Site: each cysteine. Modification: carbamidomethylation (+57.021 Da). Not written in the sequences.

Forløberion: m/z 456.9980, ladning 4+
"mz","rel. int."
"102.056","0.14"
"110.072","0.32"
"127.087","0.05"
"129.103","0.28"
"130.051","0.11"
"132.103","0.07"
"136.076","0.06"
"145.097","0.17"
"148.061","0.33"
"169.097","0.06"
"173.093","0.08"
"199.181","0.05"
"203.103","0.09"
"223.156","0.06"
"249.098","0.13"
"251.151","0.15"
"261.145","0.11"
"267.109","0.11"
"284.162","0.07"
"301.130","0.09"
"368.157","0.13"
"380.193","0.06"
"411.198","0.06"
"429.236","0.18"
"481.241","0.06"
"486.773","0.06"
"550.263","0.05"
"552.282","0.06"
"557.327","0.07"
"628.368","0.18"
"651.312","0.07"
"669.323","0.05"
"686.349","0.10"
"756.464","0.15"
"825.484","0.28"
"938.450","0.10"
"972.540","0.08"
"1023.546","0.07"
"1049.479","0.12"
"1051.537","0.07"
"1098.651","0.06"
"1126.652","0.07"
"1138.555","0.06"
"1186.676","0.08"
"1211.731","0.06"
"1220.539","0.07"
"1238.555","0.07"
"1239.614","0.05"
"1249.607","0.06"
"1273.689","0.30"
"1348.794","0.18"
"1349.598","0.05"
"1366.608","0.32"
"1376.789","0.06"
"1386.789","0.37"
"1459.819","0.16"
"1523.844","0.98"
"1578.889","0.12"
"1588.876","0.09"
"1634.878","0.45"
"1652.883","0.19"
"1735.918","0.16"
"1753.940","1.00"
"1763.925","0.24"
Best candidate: ATEHLSTLSEKAKPALE - 99%
Mods: none; Matched intensity: 62%; Species: Homo sapiens
Assigned peaks: y1 148.061, y2 261.145, y4 429.236, y5 557.327, y6 628.368, y7 756.464, y9 972.540, y9++ 486.773, y11 1186.676, y13 1386.789, y14 1523.844, y15 1652.883, y16 1753.940, b2 173.093, b5 552.282, y1-H2O 130.051, y15-H2O 1634.878, y16-H2O 1735.918, a2 145.097, int PA 169.097, int HL-CO 223.156, int EH-H2O 249.098, int HL 251.151, int EH 267.109, int TEH 368.157, int EHL 380.193, int TEHL 481.241, imm. E 102.056, imm. H 110.072

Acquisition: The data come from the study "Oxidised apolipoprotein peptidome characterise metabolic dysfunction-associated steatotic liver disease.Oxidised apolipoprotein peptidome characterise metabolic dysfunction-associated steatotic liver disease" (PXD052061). Source species: Homo sapiens. The sample: material: serum. Protease: none. Instrument: Q Exactive.